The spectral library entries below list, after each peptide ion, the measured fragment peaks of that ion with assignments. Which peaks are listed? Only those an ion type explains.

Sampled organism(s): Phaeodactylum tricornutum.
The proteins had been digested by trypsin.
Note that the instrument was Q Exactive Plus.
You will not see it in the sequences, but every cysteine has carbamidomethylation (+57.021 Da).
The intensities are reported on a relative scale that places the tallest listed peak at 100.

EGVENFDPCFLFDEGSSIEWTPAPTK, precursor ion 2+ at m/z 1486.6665
#1 [229.118,7] int(VE)
#2 [244.092,13] int(EN)
#3 [258.089,19] int(PC)
#4 [262.117,7] int(NF)
#5 [268.129,15] b3-H2O
#6 [327.201,8] y3-H2O
#7 [345.212,71] y3
#8 [416.247,7] y4
#9 [511.215,12] b5-H2O
#10 [512.201,24] b5-NH3
#11 [513.302,100] y5
#12 [518.241,8] int(PCFL)
#13 [614.347,37] y6
#14 [658.280,16] b6-H2O
#15 [780.334,18] int(PCFLFD)
#16 [800.424,16] y7
#17 [929.467,15] y8
#18 [1129.581,6] y10
#19 [1273.641,21] y12
#20 [1402.676,17] y13
#21 [1403.686,17] y13+i
#22 [1517.693,16] y14
#23 [1518.706,29] y14+i
#24 [1664.788,22] y15
#25 [1777.867,18] y16
#26 [1778.858,25] y16+i
#27 [2165.008,6] y19-NH3
#28 [2181.982,19] y19
Conf.: 99%

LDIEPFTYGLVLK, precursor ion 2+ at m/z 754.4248
#1 [120.081,14] F immonium
#2 [129.102,8] y1-H2O
#3 [136.075,6] Y immonium
#4 [147.112,11] y1
#5 [201.123,37] a2
#6 [215.138,16] int(IE-CO)
#7 [217.133,18] int(PF-CO)
#8 [229.118,68] b2
#9 [243.133,27] int(IE)
#10 [245.128,13] int(PF)
#11 [260.196,14] y2
#12 [270.181,6] int(GLV)
#13 [314.206,8] a3
#14 [328.164,11] int(PFT-H2O)
#15 [342.201,31] b3
#16 [346.175,15] int(PFT)
#17 [358.160,20] int(DIE)
#18 [359.264,9] y3
#19 [443.249,7] a4
#20 [471.243,9] b4
#21 [510.300,7] y9-H2O(2+)
#22 [519.304,19] y9(2+)
#23 [529.369,22] y5
#24 [566.258,8] int(PFTYG)
#25 [679.343,23] int(PFTYGL)
#26 [692.431,19] y6
#27 [793.479,27] y7
#28 [940.547,15] y8
#29 [1037.599,100] y9
#30 [1148.633,7] y10-H2O
#31 [1166.643,14] y10
Conf.: 99%